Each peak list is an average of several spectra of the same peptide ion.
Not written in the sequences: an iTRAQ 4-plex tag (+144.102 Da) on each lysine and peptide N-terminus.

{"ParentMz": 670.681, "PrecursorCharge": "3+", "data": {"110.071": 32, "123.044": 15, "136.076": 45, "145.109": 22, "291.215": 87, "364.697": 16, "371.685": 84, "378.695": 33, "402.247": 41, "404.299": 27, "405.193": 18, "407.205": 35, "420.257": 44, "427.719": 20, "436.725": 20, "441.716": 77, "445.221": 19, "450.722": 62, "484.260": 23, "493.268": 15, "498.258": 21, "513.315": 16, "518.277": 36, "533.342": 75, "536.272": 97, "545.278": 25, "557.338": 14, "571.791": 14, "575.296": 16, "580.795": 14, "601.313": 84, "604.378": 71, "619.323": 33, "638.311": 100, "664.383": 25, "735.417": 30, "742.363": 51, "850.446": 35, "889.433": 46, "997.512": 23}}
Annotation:
638.311,b_10++
291.215,y_1
601.313,b_4-H2O
441.716,b_7-H2O++
533.342,y_3
604.378,y_4
450.722,b_7++
420.257,y_2
402.247,y_2-H2O
518.277,b_3
850.446,y_6
407.205,b_6++
378.695,b_5++
619.323,b_4
110.071,immonium H
735.417,y_5
997.512,y_7
145.109,tag ion
498.258,b_8-H2O++
405.193,b_2
580.795,b_9++
571.791,b_9-H2O++
Putative peptide: MELTHGSIFDMALEK
Estimated confidence: confident, 99%
Modified residues: only the fixed ones
Share of listed intensity explained: 63%
Bonds covered: 13 of 14

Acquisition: The sample was obtained from Plasmodium falciparum. Fragmentation = HCD.